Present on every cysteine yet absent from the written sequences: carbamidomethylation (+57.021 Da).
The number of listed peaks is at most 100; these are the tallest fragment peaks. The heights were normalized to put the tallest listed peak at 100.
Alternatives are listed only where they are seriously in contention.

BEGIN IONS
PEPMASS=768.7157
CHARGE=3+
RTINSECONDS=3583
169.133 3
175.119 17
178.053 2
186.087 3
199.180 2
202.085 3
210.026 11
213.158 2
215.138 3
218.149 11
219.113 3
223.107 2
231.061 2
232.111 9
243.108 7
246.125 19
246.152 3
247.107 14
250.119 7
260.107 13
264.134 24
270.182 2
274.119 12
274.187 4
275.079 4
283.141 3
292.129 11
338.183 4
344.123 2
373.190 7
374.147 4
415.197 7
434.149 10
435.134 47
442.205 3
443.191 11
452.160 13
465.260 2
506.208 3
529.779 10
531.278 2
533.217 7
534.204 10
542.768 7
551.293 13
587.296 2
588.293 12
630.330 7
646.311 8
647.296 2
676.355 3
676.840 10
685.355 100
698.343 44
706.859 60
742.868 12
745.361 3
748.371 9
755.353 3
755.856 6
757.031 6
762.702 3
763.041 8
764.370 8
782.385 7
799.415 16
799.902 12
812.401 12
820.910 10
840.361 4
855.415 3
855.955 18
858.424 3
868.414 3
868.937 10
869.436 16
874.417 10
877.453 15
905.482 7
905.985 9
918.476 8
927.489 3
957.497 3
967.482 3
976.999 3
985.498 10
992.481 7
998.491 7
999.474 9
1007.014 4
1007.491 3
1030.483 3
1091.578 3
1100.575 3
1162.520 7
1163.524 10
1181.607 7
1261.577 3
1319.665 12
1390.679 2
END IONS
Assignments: nothing assigned
Candidate peptides: no peptide assigned
Observed mass: 2303.125 Da

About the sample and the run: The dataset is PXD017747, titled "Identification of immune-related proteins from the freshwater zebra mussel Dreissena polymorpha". Organism(s): Dreissena polymorpha. Proteolytic enzyme: trypsin. Instrument | Q Exactive HF.